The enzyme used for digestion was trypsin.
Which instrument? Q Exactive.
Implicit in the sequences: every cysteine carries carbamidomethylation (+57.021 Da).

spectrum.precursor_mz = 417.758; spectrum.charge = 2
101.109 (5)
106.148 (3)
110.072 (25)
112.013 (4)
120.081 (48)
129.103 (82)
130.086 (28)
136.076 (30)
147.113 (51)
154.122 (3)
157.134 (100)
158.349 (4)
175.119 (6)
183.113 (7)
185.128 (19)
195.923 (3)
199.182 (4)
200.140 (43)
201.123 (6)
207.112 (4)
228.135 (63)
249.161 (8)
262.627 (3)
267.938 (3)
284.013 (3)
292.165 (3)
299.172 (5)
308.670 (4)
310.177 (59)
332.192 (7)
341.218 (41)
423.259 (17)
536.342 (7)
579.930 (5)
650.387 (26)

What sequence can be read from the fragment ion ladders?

Converting the precursor at m/z 417.758 (2+) to neutral mass gives 833.501 Da.

Beginning at water plus a proton (19.018), read the y ions from the C-terminus:
y1 147.113: +128.095 = K
y2 310.177: +163.064 = Y
y3 423.259: +113.082 = L/I
y4 536.342: +113.083 = L/I
y5 650.387: +114.045 = N
Between the last y ion and the whole peptide (MH+): 184.12 = a gap, perhaps A + L/I

The b ions, taken from the N-terminus, build up from a proton (1.007):
b2 185.128: +184.121 = a gap, perhaps A + L/I
b3 299.172: +114.044 = N

Partial sequence: [184.121 Da]NLLYK. L stands for leucine or isoleucine, which have the same mass.

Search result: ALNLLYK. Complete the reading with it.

184.121: AL, 184.121 by calculation
Calculated mass 833.501 Da; observed 833.501 Da.

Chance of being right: 0.99
Fragment ions: 101.109 -> imm(K); 129.103 -> y1-H2O; 130.086 -> y1-NH3; 136.076 -> imm(Y); 147.113 -> y1; 157.134 -> a2; 185.128 -> b2; 200.140 -> internal-LN-CO; 228.135 -> internal-LN; 292.165 -> y2-H2O; 299.172 -> b3; 310.177 -> y2; 341.218 -> internal-LNL; 423.259 -> y3; 536.342 -> y4; 650.387 -> y5